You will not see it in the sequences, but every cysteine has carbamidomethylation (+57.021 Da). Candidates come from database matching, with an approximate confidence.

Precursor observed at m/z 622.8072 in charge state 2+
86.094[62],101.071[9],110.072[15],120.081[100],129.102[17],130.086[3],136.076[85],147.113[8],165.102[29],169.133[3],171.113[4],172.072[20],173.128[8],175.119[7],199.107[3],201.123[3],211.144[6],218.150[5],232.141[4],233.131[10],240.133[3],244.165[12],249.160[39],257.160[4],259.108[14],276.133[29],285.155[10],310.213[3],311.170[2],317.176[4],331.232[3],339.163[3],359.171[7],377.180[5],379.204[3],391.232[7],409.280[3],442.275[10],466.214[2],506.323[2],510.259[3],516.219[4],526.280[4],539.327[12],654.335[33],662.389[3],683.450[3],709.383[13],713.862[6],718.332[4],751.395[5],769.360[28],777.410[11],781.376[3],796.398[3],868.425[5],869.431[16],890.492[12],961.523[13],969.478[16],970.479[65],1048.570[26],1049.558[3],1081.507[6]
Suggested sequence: FQTVDGAFFGR [confident, 99%]
Share of listed intensity explained: 31%; Backbone bonds with an ion: 8 of 10; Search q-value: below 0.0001; Protein match: Casein kinase II subunit beta (SMACR_00700, A0A8S8ZY03); Protein positions: 182-192; Taxon: Sordaria macrospora; Neutral mass: 1243.600 Da
Assigned peaks: 101.071: Q immonium; 120.081: F immonium; 175.119: y1; 232.141: y2; 259.108: b2-NH3; 276.133: b2; 359.171: b3-H2O; 377.180: b3; 379.204: y3; 526.280: y4; 654.335: y6; 769.360: y7; 868.425: y8; 969.478: y9
Likely interfering peptide: GNIALDTAVFPK/2 at m/z 623.35, with 147.113: y1; 172.072: b2; 244.165: y2; 285.155: b3; 391.232: y3; 662.389: y6; 777.410: y7; 890.492: y8

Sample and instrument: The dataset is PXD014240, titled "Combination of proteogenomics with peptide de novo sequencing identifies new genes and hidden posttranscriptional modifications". The analysed material came from Sordaria macrospora. Recorded for this sample: strain: R19027 (wild type); genotype: wild type; genome: PRJNA391581; material: mycelium; time: 7 days; medium: BMM liquid medium; method: trypsin digestion, pH 8. Proteolytic enzyme: trypsin.